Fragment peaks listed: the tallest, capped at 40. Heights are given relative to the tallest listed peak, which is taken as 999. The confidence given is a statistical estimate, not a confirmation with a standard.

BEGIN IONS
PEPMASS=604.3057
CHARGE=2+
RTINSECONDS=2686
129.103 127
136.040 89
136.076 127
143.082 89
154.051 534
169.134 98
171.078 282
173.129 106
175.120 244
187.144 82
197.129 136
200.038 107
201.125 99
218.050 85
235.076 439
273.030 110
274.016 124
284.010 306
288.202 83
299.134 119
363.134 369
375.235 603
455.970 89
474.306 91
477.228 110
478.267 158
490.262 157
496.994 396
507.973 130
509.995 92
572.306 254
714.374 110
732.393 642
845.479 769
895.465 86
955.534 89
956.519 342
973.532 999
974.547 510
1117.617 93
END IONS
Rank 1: SM[Oxidation]QLELDSLR (prob. 0.99)
Modified residues: oxidation on M2
Calculated monoisotopic mass: 1206.5914 Da
Bond coverage: 7 of 9
Protein match: Coiled-coil domain-containing protein 183 (CCDC183, Q5T5S1)
Location: 123-132
Taxon: Homo sapiens
Neutral mass: 1206.597 Da
Order not shown by the fragments: S1-M2, E5-L6
Explained peaks:
171.08: b(2)-CH4SO
173.13: int(SL-CO)
175.12: y(1)
201.13: int(SL)
235.08: b(2)
288.20: y(2)
299.13: b(3)-CH4SO
363.13: b(3)
375.24: y(3)
478.27: y(8)-H2O++
490.26: y(4)
572.31: precursor-CH4SO++
714.37: y(6)-H2O
732.39: y(6)
845.48: y(7)
955.53: y(8)-H2O
956.52: y(8)-NH3
973.53: y(8)

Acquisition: Organism: Homo sapiens. Fragmented using HCD.